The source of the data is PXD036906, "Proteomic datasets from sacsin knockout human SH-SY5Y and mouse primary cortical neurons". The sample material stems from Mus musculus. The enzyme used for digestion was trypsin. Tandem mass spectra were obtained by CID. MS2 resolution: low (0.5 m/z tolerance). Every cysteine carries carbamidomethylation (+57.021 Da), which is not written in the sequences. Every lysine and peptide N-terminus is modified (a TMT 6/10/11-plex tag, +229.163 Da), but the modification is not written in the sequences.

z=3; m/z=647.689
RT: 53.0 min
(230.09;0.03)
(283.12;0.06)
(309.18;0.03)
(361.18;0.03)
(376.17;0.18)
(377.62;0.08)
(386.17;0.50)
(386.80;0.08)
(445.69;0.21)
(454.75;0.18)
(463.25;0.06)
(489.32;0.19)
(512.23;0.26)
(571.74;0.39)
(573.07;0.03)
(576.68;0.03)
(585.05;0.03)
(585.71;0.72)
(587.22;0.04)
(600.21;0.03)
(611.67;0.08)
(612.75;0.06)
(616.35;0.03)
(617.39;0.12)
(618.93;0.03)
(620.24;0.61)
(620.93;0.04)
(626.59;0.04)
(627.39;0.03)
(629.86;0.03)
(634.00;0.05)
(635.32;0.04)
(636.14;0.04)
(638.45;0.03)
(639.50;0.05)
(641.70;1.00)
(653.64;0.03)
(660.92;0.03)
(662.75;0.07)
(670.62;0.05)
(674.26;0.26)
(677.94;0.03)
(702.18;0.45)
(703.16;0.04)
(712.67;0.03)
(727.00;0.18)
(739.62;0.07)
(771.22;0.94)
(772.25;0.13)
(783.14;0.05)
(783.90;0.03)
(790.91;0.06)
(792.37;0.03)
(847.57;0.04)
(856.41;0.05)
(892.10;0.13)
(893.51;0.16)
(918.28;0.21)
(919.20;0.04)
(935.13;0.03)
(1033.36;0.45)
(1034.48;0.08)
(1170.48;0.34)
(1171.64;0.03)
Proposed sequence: MLLDSEDHPGQLK (confident, 99%)
Chemical formula: C79[13C]8H143N19[15N]2O26S | Monoisotopic mass: 1940.0443 Da | Explained intensity: 77% | Backbone bonds with an ion: 10 of 12 | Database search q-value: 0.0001 | Taxon: Mus musculus | Neutral mass: 1940.045 Da | Residues whose order the peaks leave open: S5-E6
Identified fragments:
309.18: y3++
361.18: b1+
376.17: y1+
386.17: y5++
454.75: y6++
489.32: y2+
512.23: y7++
585.71: b8++
587.22: b3+
600.21: y3-NH3+
611.67: y9-NH3++ or y9-H2O++
617.39: y3+
620.24: y9++
641.70: prec-H2O+++
662.75: b10++
674.26: y4+
677.94: y10++
702.18: b4+
703.16: b4+ isotope
727.00: b11++
771.22: y5+
772.25: y5+ isotope
790.91: y12++
918.28: b6+
919.20: b6+ isotope
1033.36: b7+
1034.48: b7+ isotope
1170.48: b8+
1171.64: b8+ isotope